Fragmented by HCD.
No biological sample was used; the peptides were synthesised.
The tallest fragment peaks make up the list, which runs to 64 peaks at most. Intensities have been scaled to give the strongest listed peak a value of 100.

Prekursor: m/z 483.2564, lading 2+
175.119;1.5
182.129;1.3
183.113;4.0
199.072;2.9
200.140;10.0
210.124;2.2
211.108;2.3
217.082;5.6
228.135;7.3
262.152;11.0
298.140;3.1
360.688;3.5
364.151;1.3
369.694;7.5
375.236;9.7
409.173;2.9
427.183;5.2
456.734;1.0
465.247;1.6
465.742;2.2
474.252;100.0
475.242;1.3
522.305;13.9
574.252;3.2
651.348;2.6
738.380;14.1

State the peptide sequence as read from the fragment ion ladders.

The uncharged mass of the precursor at m/z 483.2564 (2+) is 964.498 Da.

y series, C-terminal end first, starting from the mass of water plus a proton (19.018):
y1 175.119: +156.101 = R
y2 262.152: +87.033 = S
y3 375.236: +113.084 = L/I
y4 522.305: +147.069 = F
y5 651.348: +129.043 = E
y6 738.380: +87.032 = S
Mass difference, last y ion to MH+: 227.13 = maybe A + R, or L/I + N, or Q + V; order not shown

Sequence with mass gaps: [gap 227.13]SEFLSR. L is written for L/I.

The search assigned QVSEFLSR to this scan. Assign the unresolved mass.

QV weighs 227.127, for the gap of 227.13.
Calculated mass 964.498 Da; observed 964.498 Da.

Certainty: very strong
Peaks accounted for:
175.119: y1
199.072: internal-SE-18
200.140: a2
210.124: b2-18
211.108: b2-17
217.082: internal-SE
228.135: b2
262.152: y2
298.140: b3-17
360.688: y6-18^2
364.151: internal-SEF
369.694: y6^2
375.236: y3
427.183: b4-17
474.252: prec-18^2
522.305: y4
574.252: b5-17
651.348: y5
738.380: y6